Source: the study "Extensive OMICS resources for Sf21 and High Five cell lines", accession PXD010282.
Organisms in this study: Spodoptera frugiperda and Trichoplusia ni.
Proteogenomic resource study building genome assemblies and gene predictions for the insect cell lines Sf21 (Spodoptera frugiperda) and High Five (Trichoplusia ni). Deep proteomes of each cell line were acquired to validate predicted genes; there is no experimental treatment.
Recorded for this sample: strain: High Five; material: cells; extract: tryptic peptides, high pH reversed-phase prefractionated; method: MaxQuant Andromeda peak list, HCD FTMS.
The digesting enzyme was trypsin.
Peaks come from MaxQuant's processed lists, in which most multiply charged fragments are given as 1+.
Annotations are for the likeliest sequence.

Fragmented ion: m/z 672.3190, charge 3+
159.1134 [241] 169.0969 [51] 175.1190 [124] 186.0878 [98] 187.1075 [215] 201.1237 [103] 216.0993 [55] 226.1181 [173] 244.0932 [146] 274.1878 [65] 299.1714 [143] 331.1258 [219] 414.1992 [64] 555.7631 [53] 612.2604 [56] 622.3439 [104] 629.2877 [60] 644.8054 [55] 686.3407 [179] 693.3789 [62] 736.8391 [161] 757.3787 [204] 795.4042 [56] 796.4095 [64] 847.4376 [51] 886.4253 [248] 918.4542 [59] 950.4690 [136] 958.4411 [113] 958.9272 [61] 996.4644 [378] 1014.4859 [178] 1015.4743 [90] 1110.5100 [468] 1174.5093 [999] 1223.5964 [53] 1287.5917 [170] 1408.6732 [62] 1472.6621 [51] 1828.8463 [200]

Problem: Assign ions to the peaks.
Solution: 1174.5093 -> y10 | 1110.5100 -> y10-CH4SO | 996.4644 -> y9-H2O | 886.4253 -> y8 | 159.1134 -> a2 | 331.1258 -> int SGAD | 187.1075 -> b2 | 757.3787 -> y7 | 1828.8463 -> y17 | 686.3407 -> y6 | 1014.4859 -> y9 | 226.1181 -> b3-H2O | 1287.5917 -> y11 | 736.8391 -> y13^2+ | 244.0932 -> int GAD | 299.1714 -> int INA | 175.1190 -> y1 | 958.4411 -> y18^2+ | 622.3439 -> y6-CH4SO | 186.0878 -> int NA | 274.1878 -> y2 | 414.1992 -> int ADIN | 1408.6732 -> y13-CH4SO | 693.3789 -> y7-CH4SO | 216.0993 -> int SGA | 1223.5964 -> y11-CH4SO | 169.0969 -> b2-H2O | 1472.6621 -> y13

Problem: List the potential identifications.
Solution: {"VSGADINAIC[Carbamidomethyl]QEAGM[Oxidation]HAVR": "99%"}

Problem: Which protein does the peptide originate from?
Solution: 26S proteasome regulatory subunit 6B (LOC118281902, A0A9R0DKM2, Spodoptera frugiperda), residues 367 to 385; it is shared, with other genes numbering 1.